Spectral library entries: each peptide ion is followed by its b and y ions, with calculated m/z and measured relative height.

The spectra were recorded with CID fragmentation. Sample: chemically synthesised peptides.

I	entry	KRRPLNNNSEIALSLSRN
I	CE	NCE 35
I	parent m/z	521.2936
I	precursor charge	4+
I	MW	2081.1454
147.773  1% = b3^3
180.124  1% = b4^3
217.819  1% = b5^3
245.143  8% = y4^2
255.833  1% = b6^3
285.203  1% = b2
288.659  10% = y5^2
289.162  10% = y2
293.847  1% = b7^3
326.224  1% = b5^2
331.862  1% = b8^3
345.201  6% = y6^2
360.872  1% = b9^3
376.194  35% = y3
380.719  2% = y7^2
383.246  1% = b6^2
403.886  2% = b10^3
437.261  1% = y8^2
440.267  1% = b7^2
441.581  7% = b11^3
465.260  35% = b12^3
489.278  20% = y4
497.289  2% = b8^2
501.783  2% = y9^2
502.955  65% = b13^3
531.966  27% = b14^3
538.357  1% = b4
540.805  1% = b9^2
545.299  1% = y10^2
576.310  26% = y5
598.671  31% = b16^3
599.990  3% = y16^3
602.320  1% = y11^2
605.326  16% = b10^2
651.441  100% = b5
659.341  2% = y12^2
661.868  23% = b11^2
689.394  7% = y6
697.387  43% = b12^2
716.363  4% = y13^2
753.929  14% = b13^2
760.431  1% = y7
765.484  1% = b6
797.445  7% = b14^2
879.527  1% = b7
897.503  1% = b16^2
899.482  1% = y16^2
1080.602  1% = b9

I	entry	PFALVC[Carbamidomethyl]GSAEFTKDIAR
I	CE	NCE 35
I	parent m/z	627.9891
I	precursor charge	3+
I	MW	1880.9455
237.637  1% = y4^2
245.128  7% = b2
246.156  1% = y2
316.166  10% = b3
352.208  1% = y6^2
359.240  4% = y3
425.743  3% = y7^2
429.250  8% = b4
474.267  3% = y4
490.264  13% = y8^2
525.783  3% = y9^2
528.318  9% = b5
569.299  5% = y10^2
597.809  10% = y11^2
602.362  16% = y5
677.825  37% = y12^2
688.349  6% = b6
703.410  3% = y6
727.359  41% = y13^2
745.370  4% = b7
762.364  3% = b14^2
783.901  30% = y14^2
818.906  43% = b15^2
819.419  100% = y15^2
832.402  2% = b8
850.478  5% = y7
854.424  1% = b16^2
892.954  13% = y16^2
903.439  1% = b9
979.521  5% = y8
1032.482  1% = b10
1050.558  1% = y9
1137.590  1% = y10
1179.550  1% = b11
1194.611  1% = y11
1280.598  1% = b12
1354.642  1% = y12
1453.710  1% = y13

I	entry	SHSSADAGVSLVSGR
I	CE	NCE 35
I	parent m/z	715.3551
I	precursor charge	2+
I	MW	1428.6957
225.098  39% = b2
232.140  4% = y2
312.130  18% = b3
319.172  15% = y3
357.146  9% = b8^2
359.216  5% = y7^2
399.162  10% = b4
418.241  16% = y4
423.246  2% = y9^2
450.196  2% = b10^2
470.199  36% = b5
516.278  6% = y11^2
531.325  11% = y5
556.273  5% = b12^2
585.226  74% = b6
603.310  8% = y13^2
618.357  50% = y6
628.299  15% = b14^2
656.263  42% = b7
671.839  32% = y14^2
774.447  66% = y8
812.353  32% = b9
845.484  80% = y9
899.385  8% = b10
960.511  100% = y10
1012.469  8% = b11
1031.548  28% = y11
1111.538  17% = b12
1118.580  63% = y12
1198.570  5% = b13
1205.612  99% = y13
1255.591  4% = b14
1342.671  1% = y14

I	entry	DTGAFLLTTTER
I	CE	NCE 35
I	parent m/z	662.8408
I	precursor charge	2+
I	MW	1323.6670
217.082  2% = b2
274.103  6% = b3
304.162  9% = y2
345.140  20% = b4
405.209  28% = y3
490.774  4% = y8^2
492.209  33% = b5
506.257  48% = y4
554.803  5% = y10^2
605.293  59% = b6
605.327  59% = y11^2
607.305  100% = y5
718.377  59% = b7
720.389  93% = y6
819.425  30% = b8
833.473  65% = y7
920.472  10% = b9
980.541  56% = y8
1021.520  3% = b10
1051.578  4% = y9
1108.600  9% = y10
1150.563  2% = b11

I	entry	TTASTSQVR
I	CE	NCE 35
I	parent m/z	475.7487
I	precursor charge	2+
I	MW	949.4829
175.119  40% = y1
203.103  28% = b2
274.140  47% = b3
274.187  47% = y2
339.182  3% = y6^2
361.172  11% = b4
402.246  9% = y3
425.225  3% = y8^2
462.219  54% = b5
489.278  32% = y4
549.251  3% = b6
590.326  27% = y5
677.310  80% = b7
677.358  80% = y6
748.395  100% = y7
776.378  10% = b8
849.442  2% = y8

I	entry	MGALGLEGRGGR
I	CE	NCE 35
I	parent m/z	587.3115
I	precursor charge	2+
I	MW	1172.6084
175.119  8% = y1
189.069  24% = b2
232.140  5% = y2
260.106  100% = b3
289.162  22% = y3
316.167  1% = y6^2
372.709  5% = y7^2
373.190  10% = b4
401.220  17% = y8^2
430.212  20% = b5
443.234  22% = b9^2
445.263  2% = y4
457.762  36% = y9^2
493.281  40% = y10^2
500.256  20% = b11^2
502.284  94% = y5
521.791  41% = y11^2
543.296  19% = b6
631.327  18% = y6
672.339  24% = b7
729.360  4% = b8
744.411  12% = y7
801.433  65% = y8
885.461  23% = b9
914.517  52% = y9
942.483  6% = b10
999.504  44% = b11

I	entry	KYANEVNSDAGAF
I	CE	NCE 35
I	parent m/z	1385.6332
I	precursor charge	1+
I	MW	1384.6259
477.246  1% = b4
480.209  1% = y5
567.241  1% = y6
606.288  7% = b5
681.284  3% = y7
705.357  21% = b6
780.352  2% = y8
819.400  13% = b7
906.432  12% = b8
909.395  1% = y9
1021.458  82% = b9
1023.438  3% = y10
1092.496  42% = b10
1094.475  3% = y11
1149.517  20% = b11
1220.554  100% = b12
1257.538  5% = y12